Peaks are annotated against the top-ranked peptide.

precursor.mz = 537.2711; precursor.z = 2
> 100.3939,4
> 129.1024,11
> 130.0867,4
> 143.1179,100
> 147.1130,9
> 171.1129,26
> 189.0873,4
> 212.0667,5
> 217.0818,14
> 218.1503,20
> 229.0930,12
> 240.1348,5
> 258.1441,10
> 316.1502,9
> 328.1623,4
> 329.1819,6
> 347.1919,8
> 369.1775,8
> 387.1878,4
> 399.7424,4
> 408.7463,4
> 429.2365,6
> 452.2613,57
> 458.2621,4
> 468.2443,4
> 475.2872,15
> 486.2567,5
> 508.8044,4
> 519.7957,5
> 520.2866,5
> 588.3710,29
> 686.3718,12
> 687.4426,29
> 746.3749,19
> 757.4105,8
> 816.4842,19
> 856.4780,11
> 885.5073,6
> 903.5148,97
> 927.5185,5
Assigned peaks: y1 +K 147.1130, y4 +LME 520.2866, y6 +PE 746.3749, b2 +NN 229.0930, b3 +V 328.1623, y1-H2O 129.1024, y1-NH3 130.0867, y2-H2O 258.1441, b2-NH3 212.0667
Proposed peptide: NNVPELMEK [0.90]
Chemical formula: C45H76N12O16S
Monoisotopic mass: 1072.5223 Da
Share of listed intensity explained: 13%
Organism: Cellulophaga lytica
Precursor neutral mass: 1072.528 Da
Residues whose order the peaks leave open: P4-E5, L6-E8
Likely interfering peptide: GISEVLKEAK/2 at m/z 537.32, with b2 171.1129, y2 218.1503, y3 347.1919, b4 387.1878, y4 475.2872, b5 486.2567, y5 588.3710, y6 687.4426, y7 816.4842, b8 856.4780, y8 903.5148, b9 927.5185

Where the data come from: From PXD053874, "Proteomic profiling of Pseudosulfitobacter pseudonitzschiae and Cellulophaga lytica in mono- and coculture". Organisms in this study: Cellulophaga lytica and Pseudosulfitobacter pseudonitzschiae. Sample conditions: material: cells from agar colonies; medium: RMAR agar (1.2% agar). Enzymatic digestion was performed using trypsin. Data were collected with HCD fragmentation on Orbitrap Exploris 480.